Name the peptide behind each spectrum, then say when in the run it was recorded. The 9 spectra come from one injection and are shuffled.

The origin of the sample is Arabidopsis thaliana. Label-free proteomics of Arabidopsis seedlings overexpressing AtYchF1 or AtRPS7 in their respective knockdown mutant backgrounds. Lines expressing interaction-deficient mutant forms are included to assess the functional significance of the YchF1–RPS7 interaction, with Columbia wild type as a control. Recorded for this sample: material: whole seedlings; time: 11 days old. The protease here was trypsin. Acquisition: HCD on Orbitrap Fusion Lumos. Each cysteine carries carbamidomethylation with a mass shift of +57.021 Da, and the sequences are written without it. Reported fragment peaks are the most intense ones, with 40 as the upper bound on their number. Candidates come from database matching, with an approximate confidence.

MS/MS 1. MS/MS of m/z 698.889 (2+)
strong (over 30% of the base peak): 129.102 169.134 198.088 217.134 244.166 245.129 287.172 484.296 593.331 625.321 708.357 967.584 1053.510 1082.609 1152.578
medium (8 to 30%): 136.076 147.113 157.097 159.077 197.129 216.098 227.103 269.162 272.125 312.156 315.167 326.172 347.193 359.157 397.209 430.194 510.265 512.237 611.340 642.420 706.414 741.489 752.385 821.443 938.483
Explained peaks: 129.102 [y_1-H2O], 147.113 [y_1], 157.097 [int(GV)], 159.077 [b_2], 198.088 [b_3-H2O], 216.098 [b_3], 227.103 [int(PE)], 244.166 [y_2], 272.125 [int(GVD)], 287.172 [a_4], 312.156 [int(VDP)], 315.167 [b_4], 326.172 [int(PEV)], 359.157 [int(SGVD)], 397.209 [int(PEVA)], 430.194 [b_5], 484.296 [y_9++], 611.340 [y_12-NH3++], 642.420 [y_6], 741.489 [y_7], 967.584 [y_9], 1082.609 [y_10]
Ranking:
1) ASGVDPEVALTIPK: 0.99
Apparently also in the isolation window: FPVDSVELYAEK (2+, m/z 698.86): 245.129 [b_2], 347.193 [y_3], 752.385 [y_6], 938.483 [y_8], 1053.510 [y_9], 1152.578 [y_10]
Elution time: 44.1 minutes

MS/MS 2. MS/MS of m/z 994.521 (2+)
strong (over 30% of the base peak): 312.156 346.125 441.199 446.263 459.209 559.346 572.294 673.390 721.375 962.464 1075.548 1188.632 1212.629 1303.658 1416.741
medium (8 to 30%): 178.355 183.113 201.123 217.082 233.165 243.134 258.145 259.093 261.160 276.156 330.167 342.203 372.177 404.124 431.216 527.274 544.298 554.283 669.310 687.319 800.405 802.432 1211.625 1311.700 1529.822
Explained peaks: 183.113 [b_2-H2O], 201.123 [b_2], 217.082 [int(SE)], 243.134 [int(EL)], 258.145 [y_2-H2O], 259.093 [int(EE)], 276.156 [y_2], 312.156 [b_3-H2O], 330.167 [b_3], 342.203 [int(LLD)], 346.125 [int(SEE)], 372.177 [int(EEL)], 404.124 [int(CEN)], 431.216 [a_4], 441.199 [b_4-H2O], 446.263 [y_4], 459.209 [b_4], 544.298 [a_5], 554.283 [b_5-H2O], 559.346 [y_5], 572.294 [b_5], 673.390 [y_6], 800.405 [b_7], 802.432 [y_7], 962.464 [y_8], 1075.548 [y_9], 1188.632 [y_10], 1303.658 [y_11], 1416.741 [y_12], 1529.822 [y_13]
Ranking:
1) LSEELLDLLCENLGLEK: 0.99
Elution time: 62.5 minutes

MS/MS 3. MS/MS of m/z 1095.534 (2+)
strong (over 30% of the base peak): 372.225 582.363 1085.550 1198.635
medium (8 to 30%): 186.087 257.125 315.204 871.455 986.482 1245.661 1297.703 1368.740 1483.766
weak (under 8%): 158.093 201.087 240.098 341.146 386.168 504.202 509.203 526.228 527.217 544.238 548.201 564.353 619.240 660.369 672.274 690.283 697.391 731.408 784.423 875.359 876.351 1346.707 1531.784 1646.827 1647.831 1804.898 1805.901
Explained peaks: 158.093 [a_2], 186.087 [b_2], 201.087 [int(AE)], 240.098 [b_3-NH3], 257.125 [b_3], 315.204 [y_3], 372.225 [y_4], 386.168 [b_4], 526.228 [b_6-H2O], 544.238 [b_6], 582.363 [y_6], 697.391 [y_7], 784.423 [y_8], 871.455 [y_9], 875.359 [b_9-H2O], 986.482 [y_10], 1085.550 [y_11], 1198.635 [y_12], 1297.703 [y_13], 1368.740 [y_14], 1483.766 [y_15], 1646.827 [y_16], 1647.831 [y_16 iso1], 1804.898 [y_18], 1805.901 [y_18 iso1]
Ranking:
1) NAAEGTYDAVIVDSSDPIGPAK: 0.99
Elution time: 45.2 minutes

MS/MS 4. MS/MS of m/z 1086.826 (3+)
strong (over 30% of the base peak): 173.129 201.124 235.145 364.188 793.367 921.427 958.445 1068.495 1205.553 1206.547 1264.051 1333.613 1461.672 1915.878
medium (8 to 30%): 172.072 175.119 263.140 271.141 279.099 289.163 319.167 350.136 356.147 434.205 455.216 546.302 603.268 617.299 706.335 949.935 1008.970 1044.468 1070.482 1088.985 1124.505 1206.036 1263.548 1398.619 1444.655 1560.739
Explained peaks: 172.072 [int(GN)], 173.129 [a_2], 175.119 [y_1], 201.124 [b_2], 235.145 [int(YV-CO)], 263.140 [int(YV)], 271.141 [int(VGN)], 279.099 [int(DY)], 289.163 [y_2], 350.136 [int(DYA)], 356.147 [int(PEE)], 364.188 [b_3], 434.205 [int(YVGN)], 455.216 [int(PEEV)], 546.302 [y_5], 617.299 [b_6-NH3], 706.335 [y_6], 793.367 [y_7], 921.427 [y_8], 949.935 [y_16-NH3++], 958.445 [y_16++], 1008.970 [y_17++], 1068.495 [y_9], 1088.985 [y_18++], 1124.505 [y_19++], 1205.553 [y_10], 1206.036 [y_20++], 1206.547 [y_10 iso1], 1263.548 [y_21++], 1264.051 [y_21++ iso1], 1333.613 [y_11], 1398.619 [y_24++], 1444.655 [y_12-NH3], 1461.672 [y_12], 1560.739 [y_13], 1915.878 [y_16]
Ranking:
1) SIYVGNVDYACTPEEVQQHFQSCGTVNR: 0.99
Elution time: 45.9 minutes

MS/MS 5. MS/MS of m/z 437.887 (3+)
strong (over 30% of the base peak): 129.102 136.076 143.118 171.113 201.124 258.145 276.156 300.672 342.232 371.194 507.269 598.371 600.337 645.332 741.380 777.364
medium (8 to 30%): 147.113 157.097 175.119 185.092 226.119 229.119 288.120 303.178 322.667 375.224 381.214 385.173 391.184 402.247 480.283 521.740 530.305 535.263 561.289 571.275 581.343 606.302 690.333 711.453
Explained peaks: 143.118 [a_2], 171.113 [b_2], 175.119 [y_1], 322.667 [y_5++], 371.194 [y_6++], 507.269 [y_4], 521.740 [y_9++], 571.275 [b_6], 741.380 [y_6]
Ranking:
1) AVVADDPHFQGR: 0.99
Apparently also in the isolation window: DLDQVAGR (2+, m/z 437.22): 229.119 [b_2], 303.178 [y_3], 402.247 [y_4], 530.305 [y_5], 645.332 [y_6]
Elution time: 17.5 minutes

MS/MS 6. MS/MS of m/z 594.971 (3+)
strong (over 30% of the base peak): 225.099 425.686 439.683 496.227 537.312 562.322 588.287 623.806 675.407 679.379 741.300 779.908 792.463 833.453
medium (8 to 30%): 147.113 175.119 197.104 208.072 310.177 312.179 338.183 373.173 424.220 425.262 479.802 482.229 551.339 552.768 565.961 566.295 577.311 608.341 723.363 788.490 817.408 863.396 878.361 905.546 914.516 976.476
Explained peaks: 147.113 [y_1], 197.104 [a_2], 225.099 [b_2], 310.177 [y_2], 338.183 [b_3], 424.220 [y_3], 439.683 [b_7++], 496.227 [b_8++], 552.768 [b_9++], 565.961 [y_14+++], 566.295 [y_14+++ iso1], 588.287 [b_10++], 608.341 [y_5], 623.806 [b_11++], 679.379 [y_6], 723.363 [y_12++], 741.300 [b_6], 779.908 [y_13++], 792.463 [y_7], 878.361 [b_7], 905.546 [y_8]
Ranking:
1) SHLENCHLLAAINYK: 0.99
Elution time: 28.8 minutes

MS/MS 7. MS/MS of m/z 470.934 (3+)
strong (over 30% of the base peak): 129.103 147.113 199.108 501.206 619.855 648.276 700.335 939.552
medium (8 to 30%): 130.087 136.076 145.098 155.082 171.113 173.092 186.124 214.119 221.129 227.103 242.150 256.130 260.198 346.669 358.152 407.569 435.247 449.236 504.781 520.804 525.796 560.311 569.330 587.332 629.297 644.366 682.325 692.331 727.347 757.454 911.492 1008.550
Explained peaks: 129.103 [y_1-H2O], 130.087 [y_1-NH3], 145.098 [a_2], 147.113 [y_1], 155.082 [b_2-H2O], 173.092 [b_2], 256.130 [b_3-H2O], 260.198 [y_2], 520.804 [y_9++], 569.330 [y_10++], 619.855 [y_11++], 939.552 [y_8]
Ranking:
1) ATTPTPDKEPLLK: 0.99
Elution time: 20.1 minutes

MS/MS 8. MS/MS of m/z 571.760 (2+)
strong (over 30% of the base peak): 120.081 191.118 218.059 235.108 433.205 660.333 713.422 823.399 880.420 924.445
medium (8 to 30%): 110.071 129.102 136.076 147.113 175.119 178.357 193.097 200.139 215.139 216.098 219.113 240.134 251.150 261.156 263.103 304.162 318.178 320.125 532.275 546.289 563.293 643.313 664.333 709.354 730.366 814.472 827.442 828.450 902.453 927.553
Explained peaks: 120.081 [F immonium], 136.076 [Y immonium], 175.119 [y_1], 235.108 [a_2], 263.103 [b_2], 304.162 [y_2], 320.125 [b_3], 433.205 [y_3], 532.275 [y_4], 660.333 [y_5], 823.399 [y_6], 880.420 [y_7]
Ranking:
1) DFGYQVEER: 0.99
Elution time: 26.8 minutes

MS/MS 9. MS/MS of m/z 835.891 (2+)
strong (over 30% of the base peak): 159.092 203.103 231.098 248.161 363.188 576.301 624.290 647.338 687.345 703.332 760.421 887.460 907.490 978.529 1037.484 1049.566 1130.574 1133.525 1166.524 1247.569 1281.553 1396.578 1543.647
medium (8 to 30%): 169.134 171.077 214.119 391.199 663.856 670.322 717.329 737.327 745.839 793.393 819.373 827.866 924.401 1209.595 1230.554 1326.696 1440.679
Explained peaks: 203.103 [a_2], 231.098 [b_2], 248.161 [y_2], 363.188 [y_3], 576.301 [y_5], 647.338 [y_6], 760.421 [y_7], 907.490 [y_8], 978.529 [y_9], 1049.566 [y_10], 1209.595 [y_11], 1440.679 [y_14]
Ranking:
1) TESGSCAAFLANVDTK: 0.99
Apparently also in the isolation window: KFDDEIRNDNWGY (2+, m/z 836.38): 391.199 [b_3], 924.401 [y_7], 1037.484 [y_8], 1133.525 [b_9], 1166.524 [y_9], 1247.569 [b_10], 1281.553 [y_10], 1396.578 [y_11], 1543.647 [y_12]
Elution time: 34.7 minutes